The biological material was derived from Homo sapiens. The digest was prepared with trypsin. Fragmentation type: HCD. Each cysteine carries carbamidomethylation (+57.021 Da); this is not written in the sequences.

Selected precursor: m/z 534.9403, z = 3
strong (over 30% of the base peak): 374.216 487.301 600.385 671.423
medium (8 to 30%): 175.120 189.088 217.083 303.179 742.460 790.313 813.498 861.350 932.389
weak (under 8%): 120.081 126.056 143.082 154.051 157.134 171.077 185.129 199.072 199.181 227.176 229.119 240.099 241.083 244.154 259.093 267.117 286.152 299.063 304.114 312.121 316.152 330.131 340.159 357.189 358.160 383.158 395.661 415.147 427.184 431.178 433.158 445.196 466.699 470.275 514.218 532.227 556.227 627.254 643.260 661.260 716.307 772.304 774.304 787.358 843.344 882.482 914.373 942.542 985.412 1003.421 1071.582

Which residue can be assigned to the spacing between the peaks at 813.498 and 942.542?
Measured gap 129.044 versus residue mass 129.043: a match to glutamate (E).

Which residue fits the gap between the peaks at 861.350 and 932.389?
The distance between the peaks is 71.039, which fits the residue mass of alanine (A), 71.037.

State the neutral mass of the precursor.
1601.799 Da = 3 × (m/z − 1.00728).

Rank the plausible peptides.
SESEVEEAAAIIAQR
Estimated confidence: confident
Other contenders: none

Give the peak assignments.
143.082 (AA internal) | 157.134 (AI-CO internal) | 175.120 (y1) | 185.129 (AI internal) | 189.088 (a2) | 199.072 (b2-H2O) | 199.181 (II-CO internal) | 217.083 (b2) | 227.176 (II internal) | 229.119 (EV internal) | 241.083 (EE-H2O internal) | 244.154 (y4^2+) | 259.093 (EE internal) | 286.152 (y2-NH3) | 303.179 (y2) | 304.114 (b3) | 312.121 (EEA-H2O internal) | 316.152 (SEV internal) | 330.131 (EEA internal) | 357.189 (y3-NH3) | 358.160 (EVE internal) | 374.216 (y3) | 415.147 (b4-H2O) | 433.158 (b4) | 445.196 (ESEV internal) | 470.275 (y4-NH3) | 487.301 (y4) | 514.218 (b5-H2O) | 532.227 (b5) | 600.385 (y5) | 643.260 (b6-H2O) | 671.423 (y6) | 742.460 (y7) | 772.304 (b7-H2O) | 790.313 (b7) | 813.498 (y8) | 843.344 (b8-H2O) | 861.350 (b8) | 914.373 (b9-H2O) | 932.389 (b9) | 942.542 (y9) | 985.412 (b10-H2O) | 1003.421 (b10) | 1071.582 (y10)

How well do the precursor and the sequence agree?
The error is +5.9 ppm relative to the theoretical m/z of 534.9372.

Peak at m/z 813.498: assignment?
The ion observed at m/z 813.498 is y8. It represents the last 8 residues (AAAIIAQR), charge 1+.

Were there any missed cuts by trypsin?
No site was missed.